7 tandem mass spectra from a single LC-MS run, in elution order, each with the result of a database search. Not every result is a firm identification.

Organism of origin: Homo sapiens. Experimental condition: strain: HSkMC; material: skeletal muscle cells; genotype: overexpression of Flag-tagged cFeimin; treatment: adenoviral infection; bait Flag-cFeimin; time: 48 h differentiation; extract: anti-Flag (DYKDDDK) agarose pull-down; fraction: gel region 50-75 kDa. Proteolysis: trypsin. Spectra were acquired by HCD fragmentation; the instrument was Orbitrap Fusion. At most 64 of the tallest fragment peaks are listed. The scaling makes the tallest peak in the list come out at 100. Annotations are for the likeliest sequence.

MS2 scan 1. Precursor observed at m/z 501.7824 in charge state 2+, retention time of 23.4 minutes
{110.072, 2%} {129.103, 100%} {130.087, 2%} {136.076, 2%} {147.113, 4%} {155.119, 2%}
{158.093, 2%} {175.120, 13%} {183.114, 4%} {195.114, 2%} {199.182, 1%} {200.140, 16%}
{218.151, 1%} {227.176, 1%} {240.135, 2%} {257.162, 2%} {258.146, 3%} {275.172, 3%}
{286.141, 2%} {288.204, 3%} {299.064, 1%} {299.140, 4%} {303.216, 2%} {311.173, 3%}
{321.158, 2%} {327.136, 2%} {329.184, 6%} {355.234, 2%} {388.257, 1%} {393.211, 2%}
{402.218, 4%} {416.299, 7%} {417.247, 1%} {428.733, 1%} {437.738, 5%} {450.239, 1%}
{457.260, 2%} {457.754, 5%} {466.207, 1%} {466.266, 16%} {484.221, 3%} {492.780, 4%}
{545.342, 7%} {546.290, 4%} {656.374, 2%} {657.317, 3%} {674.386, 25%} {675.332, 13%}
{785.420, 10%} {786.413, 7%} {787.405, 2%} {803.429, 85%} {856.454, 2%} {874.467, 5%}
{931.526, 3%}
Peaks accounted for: 147.113 = y1 +K, 303.216 = y2 +R, 416.299 = y3 +L, 545.342 = y4 +E, 674.386 = y5 +E, 803.429 = y6 +E, 402.218 = y6^2+, 931.526 = y7 +K, 466.266 = y7^2+, 200.140 = b2 +AK, 329.184 = b3 +E, 856.454 = b7, 428.733 = b7^2+, 129.103 = y1-H2O, 130.087 = y1-NH3, 656.374 = y5-H2O, 785.420 = y6-H2O, 393.211 = y6-H2O^2+, 457.260 = y7-H2O^2+, 457.754 = y7-NH3^2+, 183.114 = b2-NH3, 311.173 = b3-H2O, 492.780 = precursor-H2O^2+, 240.135 = int(KE-H2O), 258.146 = int(KE)
Match: AKEEELRK
Estimated probability: 99%

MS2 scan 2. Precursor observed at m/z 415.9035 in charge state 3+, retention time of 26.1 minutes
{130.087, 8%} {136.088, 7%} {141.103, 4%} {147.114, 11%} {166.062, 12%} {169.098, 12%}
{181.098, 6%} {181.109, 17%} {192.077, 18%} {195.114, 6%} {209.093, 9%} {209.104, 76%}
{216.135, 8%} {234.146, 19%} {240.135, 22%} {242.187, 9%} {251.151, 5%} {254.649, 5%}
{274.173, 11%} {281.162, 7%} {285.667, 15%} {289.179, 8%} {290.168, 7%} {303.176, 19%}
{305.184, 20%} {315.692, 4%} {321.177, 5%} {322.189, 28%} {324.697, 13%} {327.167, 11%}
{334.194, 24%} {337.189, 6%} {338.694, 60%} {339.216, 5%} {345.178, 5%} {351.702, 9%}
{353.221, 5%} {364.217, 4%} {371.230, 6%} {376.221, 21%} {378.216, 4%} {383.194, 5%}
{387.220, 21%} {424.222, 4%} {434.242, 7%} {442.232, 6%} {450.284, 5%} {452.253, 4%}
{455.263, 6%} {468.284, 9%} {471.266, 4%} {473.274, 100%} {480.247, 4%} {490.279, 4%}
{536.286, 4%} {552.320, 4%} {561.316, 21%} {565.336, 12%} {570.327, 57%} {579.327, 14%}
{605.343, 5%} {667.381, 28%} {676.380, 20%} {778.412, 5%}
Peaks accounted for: 147.114 = y1 +K, 234.146 = y2 +S, 305.184 = y3 +A, 376.221 = y4 +A, 473.274 = y5 +P, 570.327 = y6 +P, 285.667 = y6^2+, 667.381 = y7 +P, 334.194 = y7^2+, 209.104 = b2 +AH, 322.189 = b3 +L, 450.284 = b4 +K, 579.327 = b5 +E, 290.168 = b5^2+, 676.380 = b6 +P, 338.694 = b6^2+, 387.220 = b7^2+ +P, 471.266 = b9^2+ +PA, 130.087 = y1-NH3, 216.135 = y2-H2O, 455.263 = y5-H2O, 552.320 = y6-H2O, 778.412 = y8-H2O, 561.316 = b5-H2O, 281.162 = b5-H2O^2+, 378.216 = b7-H2O^2+, 181.109 = a2, 141.103 = int(PA-CO), 169.098 = int(PA), 195.114 = int(PP), 240.135 = int(PAA), 242.187 = int(LK), 251.151 = int(HL), 327.167 = int(PAAS), 337.189 = int(PPAA), 353.221 = int(LKE-H2O), 371.230 = int(LKE), 424.222 = int(PPAAS), 434.242 = int(PPPAA), 452.253 = int(KEPP), 468.284 = int(LKEP)
Match: AHLKEPPPAASK
Estimated probability: 99%

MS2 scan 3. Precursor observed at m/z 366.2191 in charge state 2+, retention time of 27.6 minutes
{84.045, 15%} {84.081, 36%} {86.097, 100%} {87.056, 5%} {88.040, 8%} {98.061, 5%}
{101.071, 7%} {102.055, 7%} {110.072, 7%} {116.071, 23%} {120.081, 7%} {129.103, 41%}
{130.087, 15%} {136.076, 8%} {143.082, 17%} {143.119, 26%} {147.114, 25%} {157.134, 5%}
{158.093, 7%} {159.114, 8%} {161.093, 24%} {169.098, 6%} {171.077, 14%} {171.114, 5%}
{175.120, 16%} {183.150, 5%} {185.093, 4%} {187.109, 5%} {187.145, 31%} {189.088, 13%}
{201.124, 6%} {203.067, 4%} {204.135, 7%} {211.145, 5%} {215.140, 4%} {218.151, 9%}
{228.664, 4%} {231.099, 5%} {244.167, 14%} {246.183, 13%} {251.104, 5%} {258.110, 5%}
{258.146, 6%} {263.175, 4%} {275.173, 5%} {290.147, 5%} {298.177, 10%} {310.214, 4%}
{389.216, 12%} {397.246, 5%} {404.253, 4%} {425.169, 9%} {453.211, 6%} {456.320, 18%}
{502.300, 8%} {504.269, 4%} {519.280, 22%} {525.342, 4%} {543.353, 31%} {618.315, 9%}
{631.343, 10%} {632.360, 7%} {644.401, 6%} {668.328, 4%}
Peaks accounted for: 147.114 = y1 +K, 246.183 = y2 +V, 644.401 = y6, 203.067 = b2 +SD, 129.103 = y1-H2O, 130.087 = y1-NH3, 84.081 = imm K-NH3, 86.097 = imm L/I, 88.040 = imm D
Match: SDVAIVK
Estimated probability: 60%
Other candidates: SLDVAVK 35%
More than one sequence is compatible with the scan.

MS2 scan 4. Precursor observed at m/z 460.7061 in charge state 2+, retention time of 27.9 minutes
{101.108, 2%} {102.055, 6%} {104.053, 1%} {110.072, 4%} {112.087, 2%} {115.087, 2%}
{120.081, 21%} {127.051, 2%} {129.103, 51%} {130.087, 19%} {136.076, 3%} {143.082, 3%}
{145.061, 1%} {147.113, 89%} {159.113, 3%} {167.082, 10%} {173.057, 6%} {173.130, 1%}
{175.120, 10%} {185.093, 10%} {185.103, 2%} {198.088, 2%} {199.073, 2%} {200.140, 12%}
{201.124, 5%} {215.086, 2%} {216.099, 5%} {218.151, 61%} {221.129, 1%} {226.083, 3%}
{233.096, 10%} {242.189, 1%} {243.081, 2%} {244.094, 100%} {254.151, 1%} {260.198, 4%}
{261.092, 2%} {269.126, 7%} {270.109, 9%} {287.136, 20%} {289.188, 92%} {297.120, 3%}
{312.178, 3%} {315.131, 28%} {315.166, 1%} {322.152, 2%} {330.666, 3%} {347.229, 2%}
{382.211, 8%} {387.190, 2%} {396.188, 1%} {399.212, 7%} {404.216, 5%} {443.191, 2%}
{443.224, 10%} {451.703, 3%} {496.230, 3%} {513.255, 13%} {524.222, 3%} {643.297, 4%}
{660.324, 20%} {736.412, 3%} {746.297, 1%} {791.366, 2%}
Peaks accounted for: 175.120 = y1 +R, 312.178 = y2 +H, 399.212 = y3 +S, 513.255 = y4 +N, 660.324 = y5 +F, 330.666 = y5^2+, 791.366 = y6 +M, 396.188 = y6^2+, 261.092 = b2 +EM, 746.297 = b6, 496.230 = y4-NH3, 643.297 = y5-NH3, 322.152 = y5-NH3^2+, 243.081 = b2-H2O, 102.055 = a1, 233.096 = a2, 451.703 = precursor-H2O^2+, 104.053 = imm M, 110.072 = imm H, 112.087 = imm R-NH3, 120.081 = imm F
Match: EMFNSHR
Estimated probability: 99%

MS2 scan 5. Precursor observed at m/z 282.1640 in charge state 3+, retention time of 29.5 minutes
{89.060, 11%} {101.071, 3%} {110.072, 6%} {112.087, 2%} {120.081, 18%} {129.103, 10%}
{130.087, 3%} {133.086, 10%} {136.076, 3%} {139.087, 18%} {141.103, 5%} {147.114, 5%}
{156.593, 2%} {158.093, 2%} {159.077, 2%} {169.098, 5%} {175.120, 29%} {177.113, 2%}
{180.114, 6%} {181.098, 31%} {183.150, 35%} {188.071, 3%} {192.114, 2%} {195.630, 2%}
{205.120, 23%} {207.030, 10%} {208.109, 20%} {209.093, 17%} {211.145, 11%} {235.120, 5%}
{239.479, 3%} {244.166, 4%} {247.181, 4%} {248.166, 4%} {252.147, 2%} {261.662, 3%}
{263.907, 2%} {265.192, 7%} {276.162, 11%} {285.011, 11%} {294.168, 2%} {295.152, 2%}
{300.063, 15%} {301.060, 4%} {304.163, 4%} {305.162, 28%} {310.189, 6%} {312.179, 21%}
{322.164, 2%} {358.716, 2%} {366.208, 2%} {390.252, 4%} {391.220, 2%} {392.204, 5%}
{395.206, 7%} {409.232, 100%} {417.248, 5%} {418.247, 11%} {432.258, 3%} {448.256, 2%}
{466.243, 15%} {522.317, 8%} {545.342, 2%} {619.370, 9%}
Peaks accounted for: 175.120 = y1 +R, 312.179 = y2 +H, 156.593 = y2^2+, 409.232 = y3 +P, 205.120 = y3^2+, 522.317 = y4 +L, 261.662 = y4^2+, 619.370 = y5 +P, 310.189 = y5^2+, 358.716 = y6^2+ +P, 239.479 = y6^3+, 158.093 = y1-NH3, 294.168 = y2-H2O, 295.152 = y2-NH3, 391.220 = y3-H2O, 392.204 = y3-NH3, 208.109 = b2-H2O, 209.093 = b2-NH3, 305.162 = b3-H2O, 418.247 = b4-H2O, 101.071 = a1, 276.162 = precursor-H2O^3+, 183.150 = int(PL-CO), 211.145 = int(PL), 235.120 = int(PH), 110.072 = imm H, 112.087 = imm R-NH3
Match: QPPLPHR
Estimated probability: 99%

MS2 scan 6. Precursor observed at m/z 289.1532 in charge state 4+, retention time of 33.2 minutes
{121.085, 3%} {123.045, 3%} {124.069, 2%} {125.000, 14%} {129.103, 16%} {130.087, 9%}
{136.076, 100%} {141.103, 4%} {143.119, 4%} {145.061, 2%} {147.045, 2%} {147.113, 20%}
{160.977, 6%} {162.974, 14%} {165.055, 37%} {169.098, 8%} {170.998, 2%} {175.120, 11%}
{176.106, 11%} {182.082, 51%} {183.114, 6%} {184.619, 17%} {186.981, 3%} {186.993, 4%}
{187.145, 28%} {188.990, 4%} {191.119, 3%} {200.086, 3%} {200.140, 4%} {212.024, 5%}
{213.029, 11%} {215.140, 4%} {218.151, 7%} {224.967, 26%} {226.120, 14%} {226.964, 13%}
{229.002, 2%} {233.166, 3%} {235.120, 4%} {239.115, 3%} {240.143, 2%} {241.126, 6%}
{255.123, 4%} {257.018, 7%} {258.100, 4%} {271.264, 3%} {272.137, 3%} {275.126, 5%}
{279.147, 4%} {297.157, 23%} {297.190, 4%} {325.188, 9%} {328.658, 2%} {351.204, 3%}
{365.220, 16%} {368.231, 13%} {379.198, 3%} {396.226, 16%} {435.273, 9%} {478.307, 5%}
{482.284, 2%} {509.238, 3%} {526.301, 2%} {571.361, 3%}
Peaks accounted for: 147.113 = y1 +K, 275.126 = b2 +HH, 509.238 = b4 +PH, 255.123 = b4^2+, 328.658 = b5^2+ +F, 129.103 = y1-H2O, 130.087 = y1-NH3
Match: HHPHFLTHK
Estimated probability: 90%

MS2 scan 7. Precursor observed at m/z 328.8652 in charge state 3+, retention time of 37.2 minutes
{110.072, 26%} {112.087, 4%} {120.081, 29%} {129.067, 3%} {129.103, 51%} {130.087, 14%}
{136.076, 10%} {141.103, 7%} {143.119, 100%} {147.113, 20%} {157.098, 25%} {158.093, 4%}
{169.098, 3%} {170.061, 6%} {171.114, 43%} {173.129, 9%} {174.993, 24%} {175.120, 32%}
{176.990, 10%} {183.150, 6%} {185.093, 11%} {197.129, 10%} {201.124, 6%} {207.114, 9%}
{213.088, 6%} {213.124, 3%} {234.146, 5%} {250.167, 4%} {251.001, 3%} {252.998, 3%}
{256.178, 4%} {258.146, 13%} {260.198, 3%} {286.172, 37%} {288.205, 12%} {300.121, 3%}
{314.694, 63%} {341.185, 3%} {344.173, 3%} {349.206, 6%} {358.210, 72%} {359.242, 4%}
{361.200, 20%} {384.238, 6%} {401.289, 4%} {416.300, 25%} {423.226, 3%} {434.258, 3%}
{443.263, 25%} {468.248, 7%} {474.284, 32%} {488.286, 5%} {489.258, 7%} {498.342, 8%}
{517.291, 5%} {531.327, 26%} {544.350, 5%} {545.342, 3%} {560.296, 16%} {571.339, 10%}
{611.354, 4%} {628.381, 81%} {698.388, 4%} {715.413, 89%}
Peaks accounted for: 175.120 = y1 +R, 288.205 = y2 +L, 416.300 = y3 +K, 531.327 = y4 +D, 628.381 = y5 +P, 314.694 = y5^2+, 715.413 = y6 +S, 358.210 = y6^2+, 443.263 = y8^2+ +GI, 157.098 = b2 +VG, 158.093 = y1-NH3, 611.354 = y5-NH3, 698.388 = y6-NH3, 349.206 = y6-H2O^2+, 434.258 = y8-H2O^2+, 129.103 = a2, 143.119 = int(GI-CO), 171.114 = int(GI), 173.129 = int(IS-CO), 185.093 = int(SP), 201.124 = int(IS), 213.088 = int(PD), 258.146 = int(GIS), 300.121 = int(SPD), 341.185 = int(PDK), 112.087 = imm R-NH3
Match: VGISPDKLR
Estimated probability: 99%